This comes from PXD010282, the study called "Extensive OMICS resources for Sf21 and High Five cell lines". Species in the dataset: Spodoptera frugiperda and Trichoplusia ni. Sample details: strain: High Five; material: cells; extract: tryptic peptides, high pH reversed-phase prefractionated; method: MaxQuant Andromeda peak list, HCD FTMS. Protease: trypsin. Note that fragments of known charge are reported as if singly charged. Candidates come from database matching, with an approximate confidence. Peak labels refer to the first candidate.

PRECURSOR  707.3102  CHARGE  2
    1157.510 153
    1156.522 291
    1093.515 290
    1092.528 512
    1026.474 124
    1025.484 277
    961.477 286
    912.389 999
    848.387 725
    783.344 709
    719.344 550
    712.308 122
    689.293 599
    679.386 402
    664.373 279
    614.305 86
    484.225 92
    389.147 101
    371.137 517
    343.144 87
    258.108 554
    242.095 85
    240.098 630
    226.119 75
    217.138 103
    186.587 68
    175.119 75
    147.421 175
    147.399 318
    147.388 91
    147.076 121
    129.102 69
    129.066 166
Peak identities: 175.12 is y1 | 712.31 is y5 | 783.34 is y6 | 912.39 is y7 | 1156.52 is y9 | 258.11 is b2 | 389.15 is b3 | 719.34 is y6-CH4SO | 848.39 is y7-CH4SO | 961.48 is y8-CH4SO | 240.10 is b2-H2O | 371.14 is b3-H2O | 484.23 is b4-H2O
Candidates, best first:
1. EQMLEAQDM(+15.99)FR (secure)
Mods: oxidation on M9
Calculated monoisotopic mass: 1412.6064 Da
Explained intensity: 58%
Backbone bonds with an ion: 6 of 10
Measured neutral mass: 1412.606 Da
Order not fixed by the main ion series: E1-Q2, Q7-F10